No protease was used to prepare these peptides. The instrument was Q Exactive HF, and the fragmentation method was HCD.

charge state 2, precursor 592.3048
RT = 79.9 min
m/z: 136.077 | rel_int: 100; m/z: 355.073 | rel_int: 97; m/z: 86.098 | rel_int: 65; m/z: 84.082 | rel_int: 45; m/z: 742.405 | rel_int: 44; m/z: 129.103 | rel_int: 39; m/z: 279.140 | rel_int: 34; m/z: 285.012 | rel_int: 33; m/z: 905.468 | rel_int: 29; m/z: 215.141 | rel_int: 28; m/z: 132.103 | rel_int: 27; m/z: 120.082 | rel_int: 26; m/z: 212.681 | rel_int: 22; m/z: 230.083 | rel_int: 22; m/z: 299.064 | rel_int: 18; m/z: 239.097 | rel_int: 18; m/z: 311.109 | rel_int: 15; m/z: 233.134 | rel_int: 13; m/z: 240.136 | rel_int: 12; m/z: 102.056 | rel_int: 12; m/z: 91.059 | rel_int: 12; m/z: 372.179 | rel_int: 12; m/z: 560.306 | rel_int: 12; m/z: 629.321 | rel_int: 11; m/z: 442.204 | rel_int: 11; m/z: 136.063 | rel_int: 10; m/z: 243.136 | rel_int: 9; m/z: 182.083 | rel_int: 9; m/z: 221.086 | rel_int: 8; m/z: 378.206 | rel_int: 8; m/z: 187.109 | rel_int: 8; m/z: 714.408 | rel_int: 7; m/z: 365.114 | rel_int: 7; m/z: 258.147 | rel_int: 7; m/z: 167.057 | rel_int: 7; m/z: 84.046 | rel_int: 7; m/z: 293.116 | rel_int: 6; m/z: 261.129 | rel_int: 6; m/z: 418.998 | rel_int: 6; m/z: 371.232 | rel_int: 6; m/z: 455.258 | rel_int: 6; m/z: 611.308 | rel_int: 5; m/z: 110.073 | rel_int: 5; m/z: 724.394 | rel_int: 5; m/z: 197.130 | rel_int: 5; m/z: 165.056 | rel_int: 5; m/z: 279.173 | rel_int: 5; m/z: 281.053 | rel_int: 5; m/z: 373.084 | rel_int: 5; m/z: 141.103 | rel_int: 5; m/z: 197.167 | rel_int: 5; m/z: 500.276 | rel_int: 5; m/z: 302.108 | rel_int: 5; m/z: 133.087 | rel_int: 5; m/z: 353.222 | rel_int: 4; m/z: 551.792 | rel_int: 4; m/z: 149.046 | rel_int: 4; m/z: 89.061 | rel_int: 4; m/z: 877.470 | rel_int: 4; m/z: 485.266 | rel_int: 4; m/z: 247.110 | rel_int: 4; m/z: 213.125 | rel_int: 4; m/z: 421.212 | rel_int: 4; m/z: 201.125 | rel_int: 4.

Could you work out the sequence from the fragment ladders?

The uncharged mass of the precursor at m/z 592.3048 (2+) is 1182.595 Da.

y series | from C-terminus | start H2O + H+ (19.018):
y1 132.103: +113.085 = L/I
y2 279.140: +147.037 = M(+15.99)
y3 442.204: +163.064 = Y
From the final y ion to the whole peptide (MH+): 741.40 = residues left unassigned

b series, reading in from the N-terminus, initial value a proton (1.007):
b2 258.147: +257.140 = tentatively E + K, or R + T, order unknown
b3 371.232: +113.085 = L/I
b4 500.276: +129.044 = E
b5 629.321: +129.045 = E
b6 742.405: +113.084 = L/I
b7 905.468: +163.063 = Y
Beyond the last b ion, up to the whole peptide (MH+, less water): 260.12 = tentatively L/I + M(+15.99), or P + Y, order unknown

From these steps alone: [257.140 Da]LEELYM[Oxidation]L. Leu and Ile weigh the same, so both are written L.

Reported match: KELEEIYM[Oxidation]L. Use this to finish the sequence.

257.140: KE, 257.138 by calculation
The whole peptide comes to 1182.584 Da, against 1182.595 measured.

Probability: 0.99
Marked peaks:
mz,ion
136.077,imm. Y
86.098,imm. L/I
84.082,imm. K-NH3
742.405,b6
279.140,y2
905.468,b7
215.141,y2-CH4SO
132.103,y1
240.136,b2-H2O
102.056,imm. E
372.179,internal ELE
560.306,p-CH4SO 2+
629.321,b5
442.204,y3
378.206,y3-CH4SO
714.408,a6
258.147,b2
84.046,imm. E-H2O
261.129,y2-H2O
371.232,b3
611.308,b5-H2O
724.394,b6-H2O
500.276,b4
353.222,b3-H2O
877.470,a7
485.266,internal LEEI